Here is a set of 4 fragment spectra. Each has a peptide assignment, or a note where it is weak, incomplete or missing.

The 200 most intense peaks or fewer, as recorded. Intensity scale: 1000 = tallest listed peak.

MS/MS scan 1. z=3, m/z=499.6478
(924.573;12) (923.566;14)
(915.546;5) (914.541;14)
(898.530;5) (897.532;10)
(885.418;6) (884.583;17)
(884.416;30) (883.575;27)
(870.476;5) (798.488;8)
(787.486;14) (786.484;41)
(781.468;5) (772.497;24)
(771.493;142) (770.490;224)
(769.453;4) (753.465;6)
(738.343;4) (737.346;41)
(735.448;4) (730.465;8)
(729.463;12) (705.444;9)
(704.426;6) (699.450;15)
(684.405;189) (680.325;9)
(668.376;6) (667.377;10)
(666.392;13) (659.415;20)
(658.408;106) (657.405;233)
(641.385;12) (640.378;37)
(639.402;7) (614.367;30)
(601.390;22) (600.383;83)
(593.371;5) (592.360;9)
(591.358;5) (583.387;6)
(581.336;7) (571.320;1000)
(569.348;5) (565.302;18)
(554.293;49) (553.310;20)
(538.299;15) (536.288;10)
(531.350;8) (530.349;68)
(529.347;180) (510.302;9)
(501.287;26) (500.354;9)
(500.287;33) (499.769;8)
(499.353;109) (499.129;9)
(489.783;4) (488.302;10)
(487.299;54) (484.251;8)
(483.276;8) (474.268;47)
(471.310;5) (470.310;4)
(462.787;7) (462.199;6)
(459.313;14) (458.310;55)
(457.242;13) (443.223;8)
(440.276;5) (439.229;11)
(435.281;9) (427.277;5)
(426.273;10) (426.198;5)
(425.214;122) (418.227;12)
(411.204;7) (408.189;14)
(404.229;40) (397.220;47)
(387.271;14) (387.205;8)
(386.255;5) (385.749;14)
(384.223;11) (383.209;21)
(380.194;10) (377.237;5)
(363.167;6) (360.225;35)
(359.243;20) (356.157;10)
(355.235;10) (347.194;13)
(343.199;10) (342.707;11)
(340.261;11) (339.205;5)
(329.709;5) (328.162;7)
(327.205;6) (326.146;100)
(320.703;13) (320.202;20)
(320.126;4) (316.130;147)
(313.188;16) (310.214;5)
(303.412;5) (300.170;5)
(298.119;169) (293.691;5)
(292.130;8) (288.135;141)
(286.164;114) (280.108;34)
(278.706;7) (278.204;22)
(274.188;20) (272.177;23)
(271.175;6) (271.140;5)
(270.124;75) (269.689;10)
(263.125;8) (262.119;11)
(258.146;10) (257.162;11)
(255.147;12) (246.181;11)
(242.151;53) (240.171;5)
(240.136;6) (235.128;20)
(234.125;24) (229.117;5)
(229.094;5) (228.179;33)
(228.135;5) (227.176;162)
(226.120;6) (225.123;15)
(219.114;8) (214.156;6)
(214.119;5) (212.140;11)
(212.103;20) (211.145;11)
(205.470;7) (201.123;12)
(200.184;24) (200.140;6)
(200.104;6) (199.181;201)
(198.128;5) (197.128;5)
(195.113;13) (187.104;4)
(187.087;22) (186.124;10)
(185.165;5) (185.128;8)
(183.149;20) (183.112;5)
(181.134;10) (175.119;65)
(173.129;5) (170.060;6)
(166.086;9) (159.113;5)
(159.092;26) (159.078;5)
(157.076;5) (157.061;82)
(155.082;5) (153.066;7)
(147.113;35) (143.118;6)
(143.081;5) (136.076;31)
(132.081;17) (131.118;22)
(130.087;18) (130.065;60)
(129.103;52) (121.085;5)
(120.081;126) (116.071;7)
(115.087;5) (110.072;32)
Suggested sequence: KKNVIQSVLQAIR - highly likely, 90%
PTMs: none; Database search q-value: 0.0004; Protein match: Cytoplasmic FMR1-interacting protein 1 (CYFIP1, Q7L576); Taxon: Homo sapiens
Annotated peaks:
b2++	129.103
y1+	175.119
b3++	186.124
b2-NH3+	240.171
y2-NH3+	271.175
y3+	359.243
b8-H2O++	440.276
b4+	470.310
y4+	487.299
y4+ isotope	488.302
b5+	583.387
y5+	600.383
y5+ isotope	601.390
y6+	699.450
y7-NH3+	769.453
a7+	770.490
a7+ isotope	771.493
a7+ 2nd isotope	772.497
y7+	786.484
y7+ isotope	787.486
b7+	798.488
y8+	914.541
y8+ isotope	915.546

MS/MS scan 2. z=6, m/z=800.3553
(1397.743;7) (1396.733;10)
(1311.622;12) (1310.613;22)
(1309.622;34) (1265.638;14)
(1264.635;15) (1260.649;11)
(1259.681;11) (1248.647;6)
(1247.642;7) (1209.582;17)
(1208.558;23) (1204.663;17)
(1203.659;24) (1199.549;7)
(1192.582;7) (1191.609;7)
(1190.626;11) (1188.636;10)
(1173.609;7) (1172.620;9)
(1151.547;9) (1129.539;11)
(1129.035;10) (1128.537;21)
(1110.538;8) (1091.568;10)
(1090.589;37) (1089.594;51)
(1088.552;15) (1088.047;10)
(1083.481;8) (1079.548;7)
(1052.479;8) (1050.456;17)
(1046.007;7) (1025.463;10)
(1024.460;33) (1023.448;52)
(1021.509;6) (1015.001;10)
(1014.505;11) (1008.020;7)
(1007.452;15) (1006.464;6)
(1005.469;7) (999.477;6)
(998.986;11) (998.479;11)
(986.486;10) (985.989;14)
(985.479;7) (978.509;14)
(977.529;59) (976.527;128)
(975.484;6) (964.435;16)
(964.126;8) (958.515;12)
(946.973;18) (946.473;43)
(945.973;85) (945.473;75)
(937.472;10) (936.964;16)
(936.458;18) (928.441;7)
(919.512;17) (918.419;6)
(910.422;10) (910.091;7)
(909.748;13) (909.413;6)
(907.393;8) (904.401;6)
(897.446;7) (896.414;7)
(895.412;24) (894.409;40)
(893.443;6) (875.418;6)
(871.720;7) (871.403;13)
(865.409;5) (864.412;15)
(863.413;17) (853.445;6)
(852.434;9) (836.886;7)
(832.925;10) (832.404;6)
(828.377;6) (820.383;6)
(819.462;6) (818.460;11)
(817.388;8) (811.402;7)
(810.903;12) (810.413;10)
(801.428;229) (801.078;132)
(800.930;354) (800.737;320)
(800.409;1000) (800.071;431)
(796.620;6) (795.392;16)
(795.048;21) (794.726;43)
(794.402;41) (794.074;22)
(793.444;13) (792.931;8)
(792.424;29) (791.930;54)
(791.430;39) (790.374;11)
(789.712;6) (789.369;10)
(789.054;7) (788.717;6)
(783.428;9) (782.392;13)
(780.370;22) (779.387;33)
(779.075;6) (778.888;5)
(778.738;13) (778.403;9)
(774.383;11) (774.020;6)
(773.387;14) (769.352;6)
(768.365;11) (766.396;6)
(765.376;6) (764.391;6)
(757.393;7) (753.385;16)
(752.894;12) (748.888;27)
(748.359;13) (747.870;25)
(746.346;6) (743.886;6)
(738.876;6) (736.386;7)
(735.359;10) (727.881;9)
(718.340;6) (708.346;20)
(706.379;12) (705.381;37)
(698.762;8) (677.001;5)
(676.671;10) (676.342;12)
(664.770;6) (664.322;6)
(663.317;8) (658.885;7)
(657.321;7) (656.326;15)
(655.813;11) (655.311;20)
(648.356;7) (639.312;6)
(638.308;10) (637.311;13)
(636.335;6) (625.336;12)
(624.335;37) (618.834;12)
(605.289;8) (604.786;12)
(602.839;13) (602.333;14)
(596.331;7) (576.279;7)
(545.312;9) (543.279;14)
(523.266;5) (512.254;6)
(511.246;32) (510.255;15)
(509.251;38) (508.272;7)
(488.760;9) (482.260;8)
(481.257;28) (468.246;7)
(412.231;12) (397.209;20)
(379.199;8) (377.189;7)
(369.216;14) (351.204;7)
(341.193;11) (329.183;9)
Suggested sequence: YEDRVPM[+15.9949]YEEQWSYYDDKQPYPSRPPFDNQHSQDLDSR - about even, 60%
Annotated peaks:
b5+	663.317
b5+ isotope	664.322
b10++	664.770
y20+++	795.392
y7+	820.383
y14++	828.377
b7+	907.393
y17++	998.479
y17++ isotope	998.986
b8-CH4SO+	1006.464
y25+++	1023.448
y26+++	1052.479
y19++	1128.537
y19++ isotope	1129.035
y19++ 2nd isotope	1129.539
y20++	1192.582
y10+	1199.549

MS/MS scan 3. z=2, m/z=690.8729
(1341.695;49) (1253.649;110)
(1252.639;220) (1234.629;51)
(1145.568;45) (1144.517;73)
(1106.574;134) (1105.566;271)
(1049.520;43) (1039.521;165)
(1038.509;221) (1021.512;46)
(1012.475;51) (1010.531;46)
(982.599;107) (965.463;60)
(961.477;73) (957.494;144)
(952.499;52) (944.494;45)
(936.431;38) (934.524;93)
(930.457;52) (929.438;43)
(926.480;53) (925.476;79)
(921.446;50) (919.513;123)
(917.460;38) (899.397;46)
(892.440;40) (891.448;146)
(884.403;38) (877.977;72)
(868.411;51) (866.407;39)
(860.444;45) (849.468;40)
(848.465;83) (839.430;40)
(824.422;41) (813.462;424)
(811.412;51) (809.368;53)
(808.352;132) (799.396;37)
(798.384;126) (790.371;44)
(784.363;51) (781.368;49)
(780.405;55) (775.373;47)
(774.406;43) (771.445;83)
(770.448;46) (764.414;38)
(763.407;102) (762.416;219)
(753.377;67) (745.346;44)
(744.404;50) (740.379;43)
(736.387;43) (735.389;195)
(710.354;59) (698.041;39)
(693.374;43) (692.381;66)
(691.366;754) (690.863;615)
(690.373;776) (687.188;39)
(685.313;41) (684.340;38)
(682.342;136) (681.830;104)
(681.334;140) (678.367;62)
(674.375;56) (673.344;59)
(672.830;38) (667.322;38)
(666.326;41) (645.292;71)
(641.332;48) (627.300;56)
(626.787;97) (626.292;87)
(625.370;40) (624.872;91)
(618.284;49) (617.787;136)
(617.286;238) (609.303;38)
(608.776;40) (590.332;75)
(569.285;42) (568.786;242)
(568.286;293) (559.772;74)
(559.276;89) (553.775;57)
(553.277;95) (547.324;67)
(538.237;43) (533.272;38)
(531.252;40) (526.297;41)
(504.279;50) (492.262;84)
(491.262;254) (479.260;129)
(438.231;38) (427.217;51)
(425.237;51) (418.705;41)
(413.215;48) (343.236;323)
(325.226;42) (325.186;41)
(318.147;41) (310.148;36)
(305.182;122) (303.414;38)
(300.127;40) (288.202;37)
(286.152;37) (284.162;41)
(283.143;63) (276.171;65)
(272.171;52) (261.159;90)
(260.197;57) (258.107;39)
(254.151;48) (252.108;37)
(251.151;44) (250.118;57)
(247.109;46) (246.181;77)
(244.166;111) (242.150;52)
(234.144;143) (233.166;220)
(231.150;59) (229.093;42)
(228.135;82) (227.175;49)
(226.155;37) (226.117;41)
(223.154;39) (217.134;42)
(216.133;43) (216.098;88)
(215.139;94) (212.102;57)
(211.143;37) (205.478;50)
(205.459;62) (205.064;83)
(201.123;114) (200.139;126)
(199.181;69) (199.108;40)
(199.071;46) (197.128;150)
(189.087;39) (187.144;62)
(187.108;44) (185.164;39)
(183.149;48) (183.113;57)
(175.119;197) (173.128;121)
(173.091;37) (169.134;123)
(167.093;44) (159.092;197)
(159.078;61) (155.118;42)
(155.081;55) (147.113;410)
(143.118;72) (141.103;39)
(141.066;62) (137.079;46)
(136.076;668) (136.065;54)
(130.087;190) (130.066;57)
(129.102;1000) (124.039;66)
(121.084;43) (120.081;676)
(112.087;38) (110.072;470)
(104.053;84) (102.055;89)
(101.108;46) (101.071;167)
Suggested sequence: KFGEAIGMGFPVK - almost certain, 99%
PTMs: none; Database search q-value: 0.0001; Protein match: General transcription factor II-I (GTF2I, P78347); Taxon: Homo sapiens
Annotated peaks:
a1+	101.108
imm(E)	102.055
imm(M)	104.053
imm(F)	120.081
imm(F) isotope	121.084
y1-H2O+	129.102
y1-NH3+	130.087
y1+	147.113
internal-AIG	242.150
y2+	246.181
internal-GEA	258.107
b2+	276.171
y3-H2O+	325.226
y3+	343.236
b5+	533.272
y5+	547.324
b11-H2O++	559.276
b11++	568.286
b11++ isotope	568.786
b11++ 2nd isotope	569.285
b12-NH3++	609.303
y6+	678.367
y7+	735.389
y7+ isotope	736.387
y8+	848.465
y8+ isotope	849.468
b9+	891.448
y9+	919.513
b10+	1038.509
b10+ isotope	1039.521
y11+	1105.566
y11+ isotope	1106.574
b12+	1234.629
y12+	1252.639
y12+ isotope	1253.649

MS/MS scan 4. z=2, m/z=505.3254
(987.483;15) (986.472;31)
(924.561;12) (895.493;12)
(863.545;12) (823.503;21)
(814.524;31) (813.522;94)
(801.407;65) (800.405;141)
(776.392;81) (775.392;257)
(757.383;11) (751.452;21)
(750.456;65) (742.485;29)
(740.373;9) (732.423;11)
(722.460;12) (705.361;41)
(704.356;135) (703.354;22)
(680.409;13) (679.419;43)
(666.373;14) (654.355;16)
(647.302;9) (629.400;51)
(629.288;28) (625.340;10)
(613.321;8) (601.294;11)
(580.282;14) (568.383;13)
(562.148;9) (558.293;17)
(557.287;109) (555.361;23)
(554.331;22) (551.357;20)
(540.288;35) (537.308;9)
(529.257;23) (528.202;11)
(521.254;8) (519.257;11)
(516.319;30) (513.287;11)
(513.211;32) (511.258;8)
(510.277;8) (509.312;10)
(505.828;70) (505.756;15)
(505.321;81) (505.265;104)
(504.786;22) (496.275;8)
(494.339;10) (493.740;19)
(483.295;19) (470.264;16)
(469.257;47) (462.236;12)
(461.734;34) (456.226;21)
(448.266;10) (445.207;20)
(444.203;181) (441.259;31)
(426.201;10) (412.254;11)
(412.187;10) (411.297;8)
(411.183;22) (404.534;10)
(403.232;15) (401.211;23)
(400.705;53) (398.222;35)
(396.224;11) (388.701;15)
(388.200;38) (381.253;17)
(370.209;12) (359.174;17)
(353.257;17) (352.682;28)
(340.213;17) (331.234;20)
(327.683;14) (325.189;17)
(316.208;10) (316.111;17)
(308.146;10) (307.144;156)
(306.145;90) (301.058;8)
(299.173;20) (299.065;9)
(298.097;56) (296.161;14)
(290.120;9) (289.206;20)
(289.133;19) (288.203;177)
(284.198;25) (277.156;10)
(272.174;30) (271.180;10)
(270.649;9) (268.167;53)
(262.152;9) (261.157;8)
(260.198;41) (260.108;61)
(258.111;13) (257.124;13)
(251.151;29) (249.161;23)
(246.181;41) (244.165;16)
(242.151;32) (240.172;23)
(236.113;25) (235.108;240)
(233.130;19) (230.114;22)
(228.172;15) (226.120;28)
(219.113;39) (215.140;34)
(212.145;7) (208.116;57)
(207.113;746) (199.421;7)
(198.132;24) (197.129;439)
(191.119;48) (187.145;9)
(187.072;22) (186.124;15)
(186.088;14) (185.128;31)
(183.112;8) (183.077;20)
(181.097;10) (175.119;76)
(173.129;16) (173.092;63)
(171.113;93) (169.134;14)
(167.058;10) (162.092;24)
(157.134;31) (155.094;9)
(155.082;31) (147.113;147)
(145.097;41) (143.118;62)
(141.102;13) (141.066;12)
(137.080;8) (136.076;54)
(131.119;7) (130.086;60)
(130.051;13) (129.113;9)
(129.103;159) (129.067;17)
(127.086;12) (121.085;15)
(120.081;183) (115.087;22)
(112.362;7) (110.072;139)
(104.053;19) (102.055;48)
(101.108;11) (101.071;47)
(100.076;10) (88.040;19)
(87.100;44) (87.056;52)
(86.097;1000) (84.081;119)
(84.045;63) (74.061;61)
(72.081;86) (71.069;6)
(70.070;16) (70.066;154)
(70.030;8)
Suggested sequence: IGPLGLSPKK - about even, 45%
Annotated peaks:
imm(P)	70.066
imm(P) isotope	71.069
imm(K-NH3)	84.081
imm(L/I)	86.097
imm(L/I) isotope	87.100
imm(K)	101.108
y1-H2O+	129.103
y1-NH3+	130.086
a2+	143.118
y1+	147.113
b2+	171.113
a3+	240.172
b3+	268.167
internal-LGL	284.198
internal-GPLG	325.189
a4+	353.257
b4+	381.253
b6+	551.357
y6+	629.400
y7+	742.485
b9+	863.545

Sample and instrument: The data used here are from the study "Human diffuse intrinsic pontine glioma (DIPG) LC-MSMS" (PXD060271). Sample origin: Homo sapiens. Experimental condition: material: cells; extract: anti-Flag immunoprecipitation. Proteolytic enzyme: trypsin. The measurements used Q Exactive HF as the mass spectrometer and HCD for fragmentation.